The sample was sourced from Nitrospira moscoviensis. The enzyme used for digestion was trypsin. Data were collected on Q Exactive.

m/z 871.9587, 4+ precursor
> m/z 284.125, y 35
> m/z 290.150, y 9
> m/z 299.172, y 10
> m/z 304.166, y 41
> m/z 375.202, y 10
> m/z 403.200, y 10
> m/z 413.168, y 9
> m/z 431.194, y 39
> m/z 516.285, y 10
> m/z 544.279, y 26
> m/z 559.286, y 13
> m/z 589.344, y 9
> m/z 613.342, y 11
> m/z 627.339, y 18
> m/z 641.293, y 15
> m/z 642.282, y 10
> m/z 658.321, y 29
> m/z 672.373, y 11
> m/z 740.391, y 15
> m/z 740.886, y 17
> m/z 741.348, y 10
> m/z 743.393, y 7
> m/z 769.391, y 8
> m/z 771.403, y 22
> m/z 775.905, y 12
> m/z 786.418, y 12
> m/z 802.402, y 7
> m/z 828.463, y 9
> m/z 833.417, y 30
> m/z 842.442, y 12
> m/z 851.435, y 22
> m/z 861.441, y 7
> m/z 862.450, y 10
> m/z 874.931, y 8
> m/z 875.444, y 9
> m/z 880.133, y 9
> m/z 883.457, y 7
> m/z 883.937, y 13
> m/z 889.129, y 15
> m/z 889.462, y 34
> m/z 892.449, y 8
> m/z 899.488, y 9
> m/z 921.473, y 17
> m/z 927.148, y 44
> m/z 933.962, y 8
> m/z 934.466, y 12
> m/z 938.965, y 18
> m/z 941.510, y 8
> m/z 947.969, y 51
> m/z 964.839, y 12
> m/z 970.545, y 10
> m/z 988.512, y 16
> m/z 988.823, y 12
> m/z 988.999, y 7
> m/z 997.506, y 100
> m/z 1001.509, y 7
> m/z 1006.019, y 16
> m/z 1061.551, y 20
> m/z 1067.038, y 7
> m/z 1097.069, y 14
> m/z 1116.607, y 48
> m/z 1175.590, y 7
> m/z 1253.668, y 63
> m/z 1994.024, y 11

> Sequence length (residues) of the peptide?
31 residues.

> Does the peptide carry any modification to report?
The answer is no.

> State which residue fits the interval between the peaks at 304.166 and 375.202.
Spacing 71.036 -> alanine (A), residue mass 71.037.

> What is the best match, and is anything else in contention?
{"VVFSRPLTTDHPEADTQVKPGEFINIAFAVW": 0.99}

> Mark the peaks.
* 304.166 = y_2
* 375.202 = y_3
* 589.344 = b_5
* 1116.607 = b_10
* 1253.668 = b_11
* 627.339 = b_11++
* 740.391 = b_13++
* 775.905 = b_14++
* 833.417 = b_15++
* 883.937 = b_16++
* 947.969 = b_17++
* 1994.024 = b_18
* 997.506 = b_18++
* 1061.551 = b_19++
* 802.402 = b_22+++
* 851.435 = b_23+++
* 889.129 = b_24+++
* 927.148 = b_25+++
* 964.839 = b_26+++
* 988.512 = b_27+++
* 874.931 = b_16-H2O++
* 938.965 = b_17-H2O++
* 988.999 = b_18-NH3++
* 284.125 = internal PGE
* 290.150 = internal AFA
* 299.172 = internal NIA
* 413.168 = internal PEAD
* 431.194 = internal PGEF
* 544.279 = internal PGEFI
* 658.321 = internal PGEFIN
* 740.886 = b_13++ isotope
* 889.462 = b_24+++ isotope